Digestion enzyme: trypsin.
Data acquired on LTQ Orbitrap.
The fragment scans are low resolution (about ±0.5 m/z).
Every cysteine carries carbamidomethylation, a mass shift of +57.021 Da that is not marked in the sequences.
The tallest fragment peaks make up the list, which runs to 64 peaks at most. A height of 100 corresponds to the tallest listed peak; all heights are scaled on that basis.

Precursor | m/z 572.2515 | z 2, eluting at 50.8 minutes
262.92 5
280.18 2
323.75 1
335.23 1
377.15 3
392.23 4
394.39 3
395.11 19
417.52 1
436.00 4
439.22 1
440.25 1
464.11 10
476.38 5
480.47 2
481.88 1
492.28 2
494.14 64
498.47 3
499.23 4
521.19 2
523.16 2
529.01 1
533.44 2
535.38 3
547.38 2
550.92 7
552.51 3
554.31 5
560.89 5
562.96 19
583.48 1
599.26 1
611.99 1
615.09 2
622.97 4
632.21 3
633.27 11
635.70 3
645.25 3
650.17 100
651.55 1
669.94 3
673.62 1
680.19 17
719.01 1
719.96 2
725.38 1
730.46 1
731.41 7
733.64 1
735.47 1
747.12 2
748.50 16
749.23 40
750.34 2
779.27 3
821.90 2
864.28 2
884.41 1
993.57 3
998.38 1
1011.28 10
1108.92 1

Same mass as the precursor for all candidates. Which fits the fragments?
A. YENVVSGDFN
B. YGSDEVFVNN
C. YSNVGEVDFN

Option C, YSNVGEVDFN.

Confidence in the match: 0.99
Fragment annotation:
* 262.92 = y2-NH3
* 377.15 = y3-H2O
* 395.11 = y3
* 464.11 = b4
* 494.14 = y4
* 521.19 = b5
* 562.96 = parent-H2O²⁺
* 632.21 = b6-H2O
* 633.27 = b6-NH3
* 650.17 = b6
* 680.19 = y6
* 749.23 = b7
* 750.34 = b7 isotope
* 779.27 = y7
* 864.28 = b8
* 1011.28 = b9